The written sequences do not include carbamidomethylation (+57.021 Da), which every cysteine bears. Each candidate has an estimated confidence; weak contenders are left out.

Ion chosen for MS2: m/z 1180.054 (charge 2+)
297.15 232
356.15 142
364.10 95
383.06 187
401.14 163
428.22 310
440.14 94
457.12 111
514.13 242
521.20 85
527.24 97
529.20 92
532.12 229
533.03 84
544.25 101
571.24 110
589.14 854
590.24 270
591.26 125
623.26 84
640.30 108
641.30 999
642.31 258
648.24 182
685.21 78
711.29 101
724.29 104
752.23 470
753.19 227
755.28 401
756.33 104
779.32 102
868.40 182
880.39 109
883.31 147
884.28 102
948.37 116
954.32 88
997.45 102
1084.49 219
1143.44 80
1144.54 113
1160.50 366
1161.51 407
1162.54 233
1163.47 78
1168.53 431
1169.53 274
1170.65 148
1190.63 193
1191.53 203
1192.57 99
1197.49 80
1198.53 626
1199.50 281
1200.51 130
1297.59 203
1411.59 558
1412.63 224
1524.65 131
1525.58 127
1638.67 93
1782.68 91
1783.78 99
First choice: STGTETGSNINVNSELNPSTGNR[Label:13C(6)15N(4)]
Confidence in the match: secure
PTMs: a heavy SILAC label on R23; Calculated mass: 2358.0923 Da; Cleavages seen: 14 of 22; Protein: Sister chromatid cohesion protein PDS5 homolog A (PDS5A, Q29RF7); Protein positions: 1159-1181; Species: Homo sapiens; Precursor neutral mass: 2358.093 Da; Residues the ladder does not order: S1-T6, G7-S8, G21-R23
Peak identities: 356.15 [y3] | 440.14 [y4-NH3] | 457.12 [y4] | 527.24 [y5-NH3] | 544.25 [y5] | 623.26 [y6-H2O] | 640.30 [y12-H2O^2+] | 641.30 [y6] | 642.31 [y6 iso1] | 755.28 [y7] | 756.33 [y7 iso1] | 868.40 [y8] | 948.37 [b10] | 997.45 [y9] | 1084.49 [y10] | 1143.44 [b12-H2O] | 1144.54 [b12-NH3] | 1161.51 [b12] | 1162.54 [b12 iso1] | 1198.53 [y11] | 1199.50 [y11 iso1] | 1297.59 [y12] | 1411.59 [y13] | 1412.63 [y13 iso1] | 1524.65 [y14] | 1525.58 [y14 iso1] | 1638.67 [y15] | 1782.68 [y17] | 1783.78 [y17 iso1]

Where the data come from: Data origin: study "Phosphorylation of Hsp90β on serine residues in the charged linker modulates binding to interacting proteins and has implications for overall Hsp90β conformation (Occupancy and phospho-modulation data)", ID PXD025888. This one is from Homo sapiens. The measurements were made on Orbitrap Fusion. Low-resolution MS/MS; allow 0.5 m/z on fragment masses.